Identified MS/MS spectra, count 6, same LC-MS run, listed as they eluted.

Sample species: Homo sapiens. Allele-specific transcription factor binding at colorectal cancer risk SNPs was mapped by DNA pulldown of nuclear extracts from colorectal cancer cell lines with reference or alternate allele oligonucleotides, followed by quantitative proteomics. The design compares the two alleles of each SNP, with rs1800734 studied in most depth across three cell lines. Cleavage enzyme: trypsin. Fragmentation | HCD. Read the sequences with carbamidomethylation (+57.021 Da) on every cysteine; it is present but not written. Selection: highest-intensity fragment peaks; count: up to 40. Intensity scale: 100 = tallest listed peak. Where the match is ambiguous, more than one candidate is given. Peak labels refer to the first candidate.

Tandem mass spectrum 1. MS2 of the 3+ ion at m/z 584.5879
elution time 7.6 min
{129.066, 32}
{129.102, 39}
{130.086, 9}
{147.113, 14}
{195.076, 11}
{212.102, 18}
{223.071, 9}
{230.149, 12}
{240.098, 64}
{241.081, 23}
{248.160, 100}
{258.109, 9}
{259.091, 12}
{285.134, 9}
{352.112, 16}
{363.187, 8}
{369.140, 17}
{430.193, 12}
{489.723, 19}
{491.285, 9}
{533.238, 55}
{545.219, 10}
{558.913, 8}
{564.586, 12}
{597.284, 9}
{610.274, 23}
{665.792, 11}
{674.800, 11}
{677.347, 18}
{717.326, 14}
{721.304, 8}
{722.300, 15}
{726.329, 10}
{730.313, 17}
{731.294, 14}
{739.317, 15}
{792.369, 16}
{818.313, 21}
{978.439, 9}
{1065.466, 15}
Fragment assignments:
mz,ion
147.113,y1+
248.160,y2+
363.187,y3+
491.285,y4+
677.347,y6+
792.369,y7+
978.439,y9+
489.723,y9++
1065.466,y10+
533.238,y10++
597.284,y11++
726.329,y13++
129.102,y1-H2O+
130.086,y1-NH3+
230.149,y2-H2O+
717.326,y13-H2O++
240.098,int(QE-H2O)
241.081,int(EE-H2O)
258.109,int(QE)
259.091,int(EE)
430.193,int(DGEK)
Top hit: [Carbamyl]-EQEEKSGEDGEKDTK, 90%
Explained intensity: 63%; Bonds covered: 10 of 14; From protein: Matrin-3 (MATR3, P43243); Position in protein: 626-640

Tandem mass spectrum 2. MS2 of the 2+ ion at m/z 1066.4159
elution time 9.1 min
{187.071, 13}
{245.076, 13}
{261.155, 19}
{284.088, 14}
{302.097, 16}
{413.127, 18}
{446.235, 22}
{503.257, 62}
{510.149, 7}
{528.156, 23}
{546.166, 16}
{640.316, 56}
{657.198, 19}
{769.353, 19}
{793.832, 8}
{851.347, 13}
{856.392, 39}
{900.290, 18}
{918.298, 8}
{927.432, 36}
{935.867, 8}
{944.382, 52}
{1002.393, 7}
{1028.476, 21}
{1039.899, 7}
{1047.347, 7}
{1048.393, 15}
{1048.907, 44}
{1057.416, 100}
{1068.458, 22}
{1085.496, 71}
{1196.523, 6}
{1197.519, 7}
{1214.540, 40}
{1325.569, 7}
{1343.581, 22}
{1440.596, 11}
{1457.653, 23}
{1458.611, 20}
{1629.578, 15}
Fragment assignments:
mz,ion
261.155,y2+
446.235,y4+
503.257,y5+
640.316,y6+
769.353,y7+
856.392,y8+
927.432,y9+
1028.476,y10+
1085.496,y11+
1214.540,y12+
1343.581,y13+
793.832,y15++
851.347,y16++
944.382,y18++
245.076,b2+
302.097,b3+
546.166,b5+
918.298,b8+
1047.347,b9+
1629.578,b15+
1068.458,y11-NH3+
1196.523,y12-H2O+
1197.519,y12-NH3+
1325.569,y13-H2O+
1440.596,y14-NH3+
935.867,y18-NH3++
284.088,b3-H2O+
413.127,b4-H2O+
528.156,b5-H2O+
657.198,b6-H2O+
900.290,b8-H2O+
1057.416,p-H2O++
187.071,int(GE)
Top hit: EDGEDENEEGTASEHGGQNK, 99%
Explained intensity: 87%; Bonds covered: 15 of 19; From protein: Fanconi anemia group I protein (FANCI, Q9NVI1); Position in protein: 1300-1319

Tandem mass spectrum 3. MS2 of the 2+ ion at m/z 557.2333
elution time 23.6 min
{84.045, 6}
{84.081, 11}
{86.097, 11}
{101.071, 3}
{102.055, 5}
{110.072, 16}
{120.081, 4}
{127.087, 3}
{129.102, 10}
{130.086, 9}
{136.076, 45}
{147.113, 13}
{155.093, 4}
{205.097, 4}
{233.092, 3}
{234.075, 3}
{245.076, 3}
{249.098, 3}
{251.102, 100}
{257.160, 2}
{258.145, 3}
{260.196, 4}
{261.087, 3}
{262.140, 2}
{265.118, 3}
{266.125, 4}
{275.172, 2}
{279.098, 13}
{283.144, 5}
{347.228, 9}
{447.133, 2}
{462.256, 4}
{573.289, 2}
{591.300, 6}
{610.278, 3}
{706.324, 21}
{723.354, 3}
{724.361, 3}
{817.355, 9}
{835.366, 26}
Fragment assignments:
mz,ion
147.113,y1+
260.196,y2+
347.228,y3+
462.256,y4+
591.300,y5+
706.324,y6+
835.366,y7+
279.098,b2+
129.102,y1-H2O+
130.086,y1-NH3+
573.289,y5-H2O+
817.355,y7-H2O+
261.087,b2-H2O+
251.102,a2+
245.076,int(ED)
447.133,int(DEDS)
84.045,E-H2O immonium
84.081,K-NH3 immonium
86.097,L/I immonium
102.055,E immonium
136.076,Y immonium
Top hit: N[Deamidated]YEDEDSLK, 99%
Explained intensity: 81%; Bonds covered: 7 of 8; From protein: DNA topoisomerase 2-alpha (TOP2A, P11388); Position in protein: 521-529

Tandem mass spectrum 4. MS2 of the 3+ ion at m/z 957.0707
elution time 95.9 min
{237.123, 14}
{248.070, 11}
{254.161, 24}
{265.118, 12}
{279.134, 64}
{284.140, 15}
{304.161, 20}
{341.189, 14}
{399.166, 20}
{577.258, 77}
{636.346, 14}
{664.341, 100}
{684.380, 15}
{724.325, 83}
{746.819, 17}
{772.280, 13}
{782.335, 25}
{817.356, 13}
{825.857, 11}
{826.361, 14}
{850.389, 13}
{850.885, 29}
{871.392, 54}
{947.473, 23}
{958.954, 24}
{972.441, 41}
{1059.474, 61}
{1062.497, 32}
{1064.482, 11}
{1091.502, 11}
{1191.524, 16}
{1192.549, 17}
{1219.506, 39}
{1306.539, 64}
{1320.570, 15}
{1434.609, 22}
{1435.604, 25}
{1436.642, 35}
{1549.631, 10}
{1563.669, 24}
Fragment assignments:
mz,ion
304.161,y2+
577.258,y5+
724.325,y6+
871.392,y7+
972.441,y8+
1059.474,y9+
1219.506,y10+
1306.539,y11+
1549.631,y14+
254.161,b2+
341.189,b3+
664.341,b6+
947.473,b8+
1062.497,b9+
1320.570,b11+
1435.604,b12+
746.819,b13++
1563.669,b14+
782.335,b14++
825.857,b15++
636.346,a6+
248.070,int(SC)
284.140,int(PW)
399.166,int(PWD)
772.280,int(PWDEED)
826.361,b15++ iso1
Top hit: RPSPPEPWDEEDGASCSTFFGSEER, 99%
Explained intensity: 74%; Bonds covered: 16 of 24; From protein: PHD and RING finger domain-containing protein 1 (PHRF1, Q9P1Y6); Position in protein: 934-958

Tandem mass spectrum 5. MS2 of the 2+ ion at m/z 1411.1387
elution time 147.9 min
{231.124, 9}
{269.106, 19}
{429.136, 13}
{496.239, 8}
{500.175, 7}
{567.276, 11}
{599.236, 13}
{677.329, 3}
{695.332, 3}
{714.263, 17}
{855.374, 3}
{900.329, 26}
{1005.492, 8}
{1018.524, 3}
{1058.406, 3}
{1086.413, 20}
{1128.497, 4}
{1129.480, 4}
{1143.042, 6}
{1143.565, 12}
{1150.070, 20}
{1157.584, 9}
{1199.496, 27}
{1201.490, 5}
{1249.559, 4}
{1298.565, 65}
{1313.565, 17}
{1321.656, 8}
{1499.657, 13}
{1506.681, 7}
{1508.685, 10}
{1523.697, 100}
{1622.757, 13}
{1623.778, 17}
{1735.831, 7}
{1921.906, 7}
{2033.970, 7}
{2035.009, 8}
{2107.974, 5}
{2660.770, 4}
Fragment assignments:
mz,ion
496.239,y4+
567.276,y5+
695.332,y6+
855.374,y7+
1128.497,y9+
1313.565,y11+
1523.697,y13+
1622.757,y14+
1735.831,y15+
1921.906,y16+
2107.974,y18+
269.106,b2+
429.136,b3+
500.175,b4+
599.236,b5+
714.263,b6+
900.329,b8+
1086.413,b9+
1199.496,b10+
1298.565,b11+
1508.685,b13+
677.329,y6-H2O+
1506.681,y13-NH3+
2033.970,y17-NH3+
Top hit: MHCAVDGEWLVPIGQCLCQAGYEK, 99%
Explained intensity: 76%; Bonds covered: 15 of 23; From protein: Ephrin type-A receptor 2 (EPHA2, P29317); Position in protein: 245-268

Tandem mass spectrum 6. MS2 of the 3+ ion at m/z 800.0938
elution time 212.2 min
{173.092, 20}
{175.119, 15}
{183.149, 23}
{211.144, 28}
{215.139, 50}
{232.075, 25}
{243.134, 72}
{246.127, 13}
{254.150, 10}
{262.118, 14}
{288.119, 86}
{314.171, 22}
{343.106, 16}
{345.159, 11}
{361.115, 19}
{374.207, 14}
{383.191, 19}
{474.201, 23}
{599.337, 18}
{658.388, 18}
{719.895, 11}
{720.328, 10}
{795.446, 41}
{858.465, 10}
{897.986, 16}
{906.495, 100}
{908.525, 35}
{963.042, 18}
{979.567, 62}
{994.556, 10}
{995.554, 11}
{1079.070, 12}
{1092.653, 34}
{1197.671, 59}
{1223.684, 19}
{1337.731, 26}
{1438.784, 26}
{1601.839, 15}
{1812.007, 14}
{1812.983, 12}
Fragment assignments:
mz,ion
175.119,y1+
658.388,y5+
795.446,y6+
908.525,y7+
979.567,y8+
1092.653,y9+
1223.684,y10+
1337.731,y11+
1438.784,y12+
719.895,y12++
1601.839,y13+
906.495,y15++
963.042,y16++
243.134,b2+
314.171,b3+
474.201,b4+
897.986,y15-NH3++
215.139,a2+
183.149,int(LP-CO)
211.144,int(LP)
232.075,int(AC)
343.106,int(EAC-H2O)
345.159,int(ACL)
361.115,int(EAC)
374.207,int(PLY)
Top hit: IEACLPLYTNMIALHQLLER, 99%
Explained intensity: 70%; Bonds covered: 14 of 19; From protein: Zinc finger C3H1 domain-containing protein (ZFC3H1, O60293); Position in protein: 1598-1617